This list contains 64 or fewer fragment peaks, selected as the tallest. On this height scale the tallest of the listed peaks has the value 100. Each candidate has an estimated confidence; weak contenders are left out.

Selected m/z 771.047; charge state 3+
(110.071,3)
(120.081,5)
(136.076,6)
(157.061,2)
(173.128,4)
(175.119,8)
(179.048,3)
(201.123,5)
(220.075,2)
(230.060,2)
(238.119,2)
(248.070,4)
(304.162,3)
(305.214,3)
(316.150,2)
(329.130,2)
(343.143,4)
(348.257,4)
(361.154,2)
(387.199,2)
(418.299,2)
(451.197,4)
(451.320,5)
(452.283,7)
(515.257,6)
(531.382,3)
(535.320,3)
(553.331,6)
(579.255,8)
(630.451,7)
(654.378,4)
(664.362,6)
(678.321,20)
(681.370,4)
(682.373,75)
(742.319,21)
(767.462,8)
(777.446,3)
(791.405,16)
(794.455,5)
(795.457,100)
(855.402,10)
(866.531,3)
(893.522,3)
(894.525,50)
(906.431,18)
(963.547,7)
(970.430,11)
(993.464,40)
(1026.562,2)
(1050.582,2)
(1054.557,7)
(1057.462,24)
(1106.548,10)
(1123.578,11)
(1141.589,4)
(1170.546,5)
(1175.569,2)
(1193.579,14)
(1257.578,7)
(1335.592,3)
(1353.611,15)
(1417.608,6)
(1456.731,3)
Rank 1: [+304.2071]-FTELVC[+57.0215]SLSDIYQM[+15.9949]ER
How sure: almost certain, 99%
Competing matches: none
Formula: C94[13C]7H160N22[15N]2O33S2
Backbone bonds with an ion: 15 of 15
From protein: Protein-tyrosine kinase 2-beta (Ptk2b, P70600)
Residues: 672-687
Protein's organism: Rattus norvegicus
Measured neutral mass: 2310.119 Da
Fragment assignments: 175.119: y1, 304.162: y2, 451.197: y3, 579.255: y4, 742.319: y5, 855.402: y6, 970.430: y7, 1057.462: y8, 1170.546: y9, 1257.578: y10, 1417.608: y11, 452.283: b1, 553.331: b2, 682.373: b3, 795.457: b4, 894.525: b5, 1054.557: b6, 1141.589: b7, 1456.731: b10, 387.199: y3-CH4SO, 515.257: y4-CH4SO, 678.321: y5-CH4SO, 791.405: y6-CH4SO, 906.431: y7-CH4SO, 993.464: y8-CH4SO, 1106.548: y9-CH4SO, 1193.579: y10-CH4SO, 1353.611: y11-CH4SO, 535.320: b2-H2O, 664.362: b3-H2O, 777.446: b4-H2O, 1123.578: b7-H2O, 654.378: a3, 767.462: a4, 866.531: a5, 1026.562: a6, 173.128: internal SL-CO, 201.123: internal SL, 220.075: internal C[+57.0215]S-CO, 230.060: internal C[+57.0215]S-H2O, 248.070: internal C[+57.0215]S, 316.150: internal LSD, 343.143: internal C[+57.0215]SL-H2O, 361.154: internal C[+57.0215]SL, 120.081: imm(F), 136.076: imm(Y), 305.214: intact tag

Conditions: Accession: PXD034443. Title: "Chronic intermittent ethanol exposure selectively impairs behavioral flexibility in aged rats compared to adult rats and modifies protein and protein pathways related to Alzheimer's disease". The sample was prepared from Rattus norvegicus. Experimental condition: material: hippocampus; time: aged (70 weeks old at start); tmt mix: ethanol gavage and water gavage rats; fraction: 10. Peptides were produced with trypsin as the protease. Spectra from Q Exactive HF.